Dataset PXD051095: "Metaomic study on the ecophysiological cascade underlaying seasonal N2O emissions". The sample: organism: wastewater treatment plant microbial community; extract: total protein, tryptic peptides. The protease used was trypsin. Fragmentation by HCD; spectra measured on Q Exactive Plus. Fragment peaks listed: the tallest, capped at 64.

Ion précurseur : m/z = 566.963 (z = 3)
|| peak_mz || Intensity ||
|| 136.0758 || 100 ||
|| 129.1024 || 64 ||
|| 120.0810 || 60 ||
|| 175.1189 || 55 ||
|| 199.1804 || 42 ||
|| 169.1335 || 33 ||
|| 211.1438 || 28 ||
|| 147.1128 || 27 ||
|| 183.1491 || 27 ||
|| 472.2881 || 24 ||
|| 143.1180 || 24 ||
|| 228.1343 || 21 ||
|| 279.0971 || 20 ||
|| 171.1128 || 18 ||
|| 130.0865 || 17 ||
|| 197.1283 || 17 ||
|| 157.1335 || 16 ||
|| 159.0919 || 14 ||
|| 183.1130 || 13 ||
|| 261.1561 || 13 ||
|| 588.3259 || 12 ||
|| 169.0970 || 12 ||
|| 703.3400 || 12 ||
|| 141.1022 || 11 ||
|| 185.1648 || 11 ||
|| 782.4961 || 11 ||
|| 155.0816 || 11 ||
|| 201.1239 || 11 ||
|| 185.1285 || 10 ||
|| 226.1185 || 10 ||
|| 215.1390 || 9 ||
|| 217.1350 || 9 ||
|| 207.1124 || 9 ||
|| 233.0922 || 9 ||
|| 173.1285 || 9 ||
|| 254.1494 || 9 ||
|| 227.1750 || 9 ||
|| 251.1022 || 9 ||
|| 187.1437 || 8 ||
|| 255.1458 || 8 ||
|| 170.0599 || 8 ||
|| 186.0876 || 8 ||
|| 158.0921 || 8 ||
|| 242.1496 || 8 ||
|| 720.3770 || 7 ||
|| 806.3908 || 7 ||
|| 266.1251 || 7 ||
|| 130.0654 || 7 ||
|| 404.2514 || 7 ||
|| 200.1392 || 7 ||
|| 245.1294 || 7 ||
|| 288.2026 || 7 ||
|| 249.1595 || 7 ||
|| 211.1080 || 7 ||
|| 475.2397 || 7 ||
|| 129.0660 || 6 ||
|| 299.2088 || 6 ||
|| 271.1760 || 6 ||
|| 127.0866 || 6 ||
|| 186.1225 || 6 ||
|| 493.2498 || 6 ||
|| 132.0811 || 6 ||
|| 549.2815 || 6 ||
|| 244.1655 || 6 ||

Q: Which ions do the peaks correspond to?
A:
immonium Y 136.0758
y1-NH3+ 158.0921
y1+ 175.1189
internal-AVG 228.1343
b2+ 266.1251
y3+ 475.2397
b5+ 493.2498
y4+ 588.3259
y5+ 703.3400
b7+ 720.3770

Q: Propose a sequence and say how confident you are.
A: HQAVGLNYIDIYHR
Reliability: 0.99

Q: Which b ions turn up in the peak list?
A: b2, b5 and b7.

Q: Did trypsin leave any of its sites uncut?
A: Count: 0.